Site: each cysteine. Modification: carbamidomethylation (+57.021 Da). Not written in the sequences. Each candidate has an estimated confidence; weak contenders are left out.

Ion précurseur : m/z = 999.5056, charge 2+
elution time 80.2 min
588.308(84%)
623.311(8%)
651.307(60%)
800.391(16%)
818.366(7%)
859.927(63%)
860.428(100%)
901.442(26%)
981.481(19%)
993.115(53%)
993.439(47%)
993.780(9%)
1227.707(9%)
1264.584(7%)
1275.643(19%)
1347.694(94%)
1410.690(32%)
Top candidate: ALEAEHPHLVTPDSPTQR
P(correct): 60%
Observed mass: 1996.997 Da
What each peak is: {"588.308": "y(5)", "623.311": "a(6)", "651.307": "b(6)", "800.391": "y(7)", "901.442": "y(8)", "1347.694": "y(12)", "1410.690": "b(13)"}

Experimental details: The sample was sourced from Pseudomonas putida KT2440. Sample conditions: strain: PaW85 (KT2440 isogenic); material: whole cells; genotype: rluA deletion; medium: M9 glucose + casamino acids; time: mid-log phase. The proteins underwent trypsin digestion. Instrument of acquisition: LTQ Orbitrap XL.